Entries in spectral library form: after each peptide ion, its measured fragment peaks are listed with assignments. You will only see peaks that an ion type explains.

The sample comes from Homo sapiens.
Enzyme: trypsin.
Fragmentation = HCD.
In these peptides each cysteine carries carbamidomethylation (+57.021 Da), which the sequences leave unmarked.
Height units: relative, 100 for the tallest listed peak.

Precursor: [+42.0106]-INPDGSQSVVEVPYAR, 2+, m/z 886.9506
128.11 23 a_1
175.12 4 y_1
197.13 2 internal VP
213.09 4 internal PD
242.15 4 a_2
252.14 8 b_2-18
253.12 6 b_2-17
270.11 8 internal PDG
270.15 27 b_2
357.14 5 internal PDGS
465.20 3 b_4-17
485.20 9 internal PDGSQ
489.25 3 y_4-17
506.27 63 y_4
539.25 2 b_5
605.35 18 y_5
626.28 3 b_6
734.39 24 y_6
736.33 3 b_7-18
743.38 9 y_14-18(2+)
743.87 5 y_14-17(2+)
752.38 89 y_14(2+)
809.40 2 y_15(2+)
823.37 2 b_8-18
833.46 44 y_7
841.37 4 b_8
922.44 6 b_9-18
932.52 17 y_8
1019.56 38 y_9
1147.62 19 y_10
1234.64 12 y_11
1291.67 24 y_12
1406.70 14 y_13
1485.74 6 y_14-18
1503.75 100 y_14
ID confidence: confident

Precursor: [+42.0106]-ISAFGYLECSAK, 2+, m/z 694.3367
120.08 46 F immonium
128.11 100 a_1
129.10 20 y_1-18
136.08 19 Y immonium
215.14 42 a_2
225.12 55 b_2-18
243.14 41 b_2
296.16 73 b_3-18
305.19 13 y_3
314.18 9 b_3
465.21 31 y_4
707.35 37 y_6
870.41 26 y_7
927.43 97 y_8
1074.50 96 y_9
1145.53 88 y_10
1232.57 58 y_11
ID confidence: confident

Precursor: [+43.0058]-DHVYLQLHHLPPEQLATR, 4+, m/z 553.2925
136.08 11 Y immonium
173.09 10 internal AT
175.12 33 y_1
195.11 13 internal PP
223.16 8 internal LH-28
251.15 10 internal LH
259.14 16 y_2-17
276.17 19 y_2
285.67 14 y_5-18(2+)
296.10 64 b_2
324.15 35 internal PPE
329.19 7 y_3-18
330.18 10 y_3-17
347.20 98 y_3
355.16 9 internal PEQ
367.17 7 a_3
395.17 36 b_3
452.21 20 internal PPEQ
460.29 99 y_4
525.26 11 b_8(2+)
571.32 42 y_5-17
584.79 9 b_9-18(2+)
588.35 57 y_5
593.79 100 b_9(2+)
636.34 20 internal PPEQLA
650.34 41 b_10(2+)
671.31 19 b_5
699.38 14 y_6-18
717.38 16 y_6
799.37 20 b_6
814.44 16 y_7
912.46 22 b_7
1021.52 8 a_8
1049.52 24 b_8
1186.58 11 b_9
ID confidence: confident

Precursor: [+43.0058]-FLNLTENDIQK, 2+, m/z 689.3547
120.08 59 F immonium
129.10 19 y_1-18
130.09 15 y_1-17
147.11 26 y_1
163.09 100 a_1
191.08 89 b_1
200.14 21 internal LN-28
213.09 7 internal TE-18
215.14 5 internal LT
228.13 29 internal LN
230.08 8 internal ND
231.10 12 internal TE
242.15 8 internal IQ
257.16 16 y_2-18
258.14 32 y_2-17
275.17 29 y_2
304.17 38 b_2
311.17 7 internal NLT-18
329.18 6 internal NLT
341.11 5 internal END-18
343.16 9 internal NDI
359.12 8 internal END
388.25 16 y_3
418.21 22 b_3
460.17 33 internal TEND
472.20 5 internal ENDI
503.28 13 y_4
617.32 22 y_5
729.34 5 y_6-17
746.37 34 y_6
829.40 5 y_7-18
847.41 66 y_7
960.50 24 y_8
1056.53 6 y_9-18
1057.51 17 y_9-17
1074.54 26 y_9
1187.63 9 y_10
ID confidence: confident